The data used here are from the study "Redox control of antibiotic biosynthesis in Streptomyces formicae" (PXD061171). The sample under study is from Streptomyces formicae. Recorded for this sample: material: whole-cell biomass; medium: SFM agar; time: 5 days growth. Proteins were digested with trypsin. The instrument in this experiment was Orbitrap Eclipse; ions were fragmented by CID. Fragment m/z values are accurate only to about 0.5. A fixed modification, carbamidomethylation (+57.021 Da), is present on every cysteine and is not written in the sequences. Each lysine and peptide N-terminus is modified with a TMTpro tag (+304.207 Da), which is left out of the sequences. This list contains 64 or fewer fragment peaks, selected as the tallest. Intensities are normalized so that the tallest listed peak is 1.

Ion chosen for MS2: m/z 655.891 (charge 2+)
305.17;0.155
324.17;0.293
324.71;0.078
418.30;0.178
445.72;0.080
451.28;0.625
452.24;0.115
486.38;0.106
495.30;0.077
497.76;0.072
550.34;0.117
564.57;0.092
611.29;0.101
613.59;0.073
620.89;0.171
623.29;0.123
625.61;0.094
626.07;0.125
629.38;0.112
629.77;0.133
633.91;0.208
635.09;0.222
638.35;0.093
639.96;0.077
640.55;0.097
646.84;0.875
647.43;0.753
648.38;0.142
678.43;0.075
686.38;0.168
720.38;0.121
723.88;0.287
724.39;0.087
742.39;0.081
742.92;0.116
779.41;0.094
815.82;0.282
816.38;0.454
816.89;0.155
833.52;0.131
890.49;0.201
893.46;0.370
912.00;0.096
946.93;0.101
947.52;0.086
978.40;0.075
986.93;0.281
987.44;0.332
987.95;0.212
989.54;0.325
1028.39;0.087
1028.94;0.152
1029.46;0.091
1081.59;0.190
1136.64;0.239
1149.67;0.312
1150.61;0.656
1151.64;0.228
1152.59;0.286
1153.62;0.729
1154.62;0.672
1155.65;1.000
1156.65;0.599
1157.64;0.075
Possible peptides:
1) LNTSLGVFR, probability 0.99
PTMs: only the fixed ones | Theoretical neutral mass: 1309.7679 Da | Share of listed intensity explained: 19% | Source protein: Transcriptional regulator, PadR family (KY5_4043, A0A291QBH8) | Precursor neutral mass: 1309.767 Da | Order not fixed by the main ion series: none
Explained peaks: 305.17 = y2-NH3+ | 418.30 = b1+ | 646.84 = p-H2O++ | 678.43 = y6+ | 720.38 = b4+ | 779.41 = y7+ | 833.52 = b5+ | 890.49 = b6+ | 893.46 = y8+ | 989.54 = b7+ | 1136.64 = b8+